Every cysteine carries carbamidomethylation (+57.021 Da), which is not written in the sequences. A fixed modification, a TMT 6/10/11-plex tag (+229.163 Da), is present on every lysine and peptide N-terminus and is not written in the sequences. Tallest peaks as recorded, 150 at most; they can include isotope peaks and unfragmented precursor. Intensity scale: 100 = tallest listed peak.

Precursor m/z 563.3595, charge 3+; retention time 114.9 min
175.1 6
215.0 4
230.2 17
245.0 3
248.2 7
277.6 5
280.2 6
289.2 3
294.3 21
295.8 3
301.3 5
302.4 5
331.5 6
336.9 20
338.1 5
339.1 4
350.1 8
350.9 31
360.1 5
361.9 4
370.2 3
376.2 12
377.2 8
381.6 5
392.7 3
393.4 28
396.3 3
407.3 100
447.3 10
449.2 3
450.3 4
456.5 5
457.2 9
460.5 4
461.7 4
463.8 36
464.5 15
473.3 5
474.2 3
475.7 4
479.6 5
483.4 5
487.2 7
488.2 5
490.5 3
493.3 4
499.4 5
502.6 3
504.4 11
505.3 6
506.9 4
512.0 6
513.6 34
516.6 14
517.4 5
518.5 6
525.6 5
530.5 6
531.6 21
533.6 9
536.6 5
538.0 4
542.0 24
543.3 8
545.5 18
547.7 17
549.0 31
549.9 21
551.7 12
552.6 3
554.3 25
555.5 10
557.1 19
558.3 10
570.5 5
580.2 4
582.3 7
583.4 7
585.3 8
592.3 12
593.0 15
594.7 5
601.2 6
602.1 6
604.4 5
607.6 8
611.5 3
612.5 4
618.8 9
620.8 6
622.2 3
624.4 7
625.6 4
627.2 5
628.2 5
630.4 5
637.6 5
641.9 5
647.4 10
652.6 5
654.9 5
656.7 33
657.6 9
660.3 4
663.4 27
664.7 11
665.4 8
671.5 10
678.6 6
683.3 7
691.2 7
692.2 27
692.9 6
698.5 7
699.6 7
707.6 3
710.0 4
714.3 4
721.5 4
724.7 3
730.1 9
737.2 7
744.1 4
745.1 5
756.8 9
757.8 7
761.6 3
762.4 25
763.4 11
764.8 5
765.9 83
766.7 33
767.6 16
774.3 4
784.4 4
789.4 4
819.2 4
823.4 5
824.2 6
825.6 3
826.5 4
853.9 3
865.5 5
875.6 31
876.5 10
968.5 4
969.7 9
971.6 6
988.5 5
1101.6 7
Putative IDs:
- KLIIVASQAMR - almost certain, 99%
Modified residues: only the fixed ones
Error: -1.0 ppm
Explained intensity: 32%
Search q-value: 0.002
Protein match: General transcription factor 3C polypeptide 1 (GTF3C1, Q12789)
Residues: 148-158
Neutral mass: 1687.057 Da
Order not fixed by the main ion series: S7-Q8
Annotated peaks: 175.1 (y1) | 294.3 (b1^2+) | 350.9 (b2^2+) | 407.3 (b3^2+) | 463.8 (b4^2+) | 504.4 (b5-H2O^2+) | 513.6 (b5^2+) | 549.0 (b6^2+) | 551.7 (y10^2+) | 592.3 (y5) | 656.7 (b8^2+) | 663.4 (y6) | 692.2 (b9^2+) | 762.4 (y7) | 763.4 (y7 M+1) | 875.6 (y8) | 876.5 (y8 M+1) | 988.5 (y9) | 1101.6 (y10)

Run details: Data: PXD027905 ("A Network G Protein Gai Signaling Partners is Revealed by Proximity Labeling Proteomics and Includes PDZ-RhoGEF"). Sample from Homo sapiens. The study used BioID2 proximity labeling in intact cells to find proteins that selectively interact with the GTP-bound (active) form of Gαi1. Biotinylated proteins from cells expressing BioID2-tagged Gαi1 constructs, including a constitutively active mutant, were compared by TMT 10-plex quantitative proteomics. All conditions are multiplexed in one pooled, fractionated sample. Digestion of the proteins employed trypsin. Instrument: Orbitrap Fusion, CID. Fragment tolerance: 0.5 m/z.